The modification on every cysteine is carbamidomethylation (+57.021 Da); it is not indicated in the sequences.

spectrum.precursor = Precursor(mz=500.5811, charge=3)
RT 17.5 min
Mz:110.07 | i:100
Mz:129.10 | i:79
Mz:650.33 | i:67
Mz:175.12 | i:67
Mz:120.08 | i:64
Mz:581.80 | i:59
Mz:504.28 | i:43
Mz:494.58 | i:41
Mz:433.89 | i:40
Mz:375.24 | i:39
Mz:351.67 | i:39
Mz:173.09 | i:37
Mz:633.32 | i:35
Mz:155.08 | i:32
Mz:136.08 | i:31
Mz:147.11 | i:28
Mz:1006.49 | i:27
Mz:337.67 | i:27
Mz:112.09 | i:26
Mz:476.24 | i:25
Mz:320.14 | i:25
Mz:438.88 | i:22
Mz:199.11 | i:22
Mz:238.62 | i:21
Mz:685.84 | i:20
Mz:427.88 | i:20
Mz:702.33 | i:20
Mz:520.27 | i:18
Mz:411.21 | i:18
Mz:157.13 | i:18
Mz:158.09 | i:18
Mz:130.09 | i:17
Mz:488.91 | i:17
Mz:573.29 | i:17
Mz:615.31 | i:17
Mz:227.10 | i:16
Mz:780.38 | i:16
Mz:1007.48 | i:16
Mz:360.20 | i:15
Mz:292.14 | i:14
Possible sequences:
1) EAHRPEFEETVR 99%
Modified residues: none | Elemental formula: C64H98N20O22 | Bond coverage: 9 of 11 | Precursor neutral mass: 1498.721 Da
Peak labels: 110.07: Imm-H; 112.09: Imm-R-NH3; 120.08: Imm-F; 158.09: y1-NH3; 173.09: a2; 175.12: y1; 199.11: int PE-CO; 227.10: int PE; 238.62: b4-H2O^2; 320.14: b3-H2O; 351.67: b6-H2O^2; 375.24: y3; 433.89: y10^3; 476.24: b4-H2O; 494.58: precursor-H2O^3; 504.28: y4; 520.27: int HRPE; 573.29: b5-H2O; 581.80: y9^2; 615.31: y5-H2O; 633.32: y5; 650.33: y10^2; 685.84: y11^2; 702.33: b6-H2O; 780.38: y6; 1006.49: y8

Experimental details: The enzyme used for digestion was trypsin. Instrument = Q Exactive HF.